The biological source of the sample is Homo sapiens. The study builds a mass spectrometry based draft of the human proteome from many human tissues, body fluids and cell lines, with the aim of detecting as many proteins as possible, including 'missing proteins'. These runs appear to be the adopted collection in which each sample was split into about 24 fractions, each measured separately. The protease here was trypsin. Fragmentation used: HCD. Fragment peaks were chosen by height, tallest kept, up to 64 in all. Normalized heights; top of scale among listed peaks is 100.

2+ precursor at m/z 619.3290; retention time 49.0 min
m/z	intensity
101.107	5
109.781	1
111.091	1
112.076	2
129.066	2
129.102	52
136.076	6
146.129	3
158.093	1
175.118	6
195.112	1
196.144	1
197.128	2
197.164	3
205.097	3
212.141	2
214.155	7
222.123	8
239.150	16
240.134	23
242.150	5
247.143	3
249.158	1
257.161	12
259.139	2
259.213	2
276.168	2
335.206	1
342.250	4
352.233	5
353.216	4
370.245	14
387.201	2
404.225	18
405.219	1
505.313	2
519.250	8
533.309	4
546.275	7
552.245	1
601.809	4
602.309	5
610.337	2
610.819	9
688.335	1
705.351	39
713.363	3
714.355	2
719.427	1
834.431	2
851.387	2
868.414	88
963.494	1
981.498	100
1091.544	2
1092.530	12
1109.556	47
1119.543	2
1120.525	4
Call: KQIYSVDQTR
Probability correct: 99%
Alternative assignments: nothing close
Chemical formula: C53H88N16O18
Calculated monoisotopic mass: 1236.6463 Da
Matched intensity: 80%
Bonds covered: 8 of 9
Protein's organism: Homo sapiens
Annotated peaks:
mz,ion
101.107,a1
136.076,imm(Y)
158.093,y1-NH3
175.118,y1
214.155,internal QI-CO
239.150,b2-H2O
240.134,b2-NH3
242.150,internal QI
257.161,b2
259.139,y2-NH3
276.168,y2
342.250,a3
352.233,b3-H2O
353.216,b3-NH3
370.245,b3
387.201,y3-NH3
404.225,y3
505.313,a4
519.250,y4
533.309,b4
546.275,y9-H2O^2+
610.819,prec-NH3^2+
705.351,y6
834.431,b7
851.387,y7-NH3
868.414,y7
963.494,y8-H2O
981.498,y8
1091.544,y9-H2O
1092.530,y9-NH3
1109.556,y9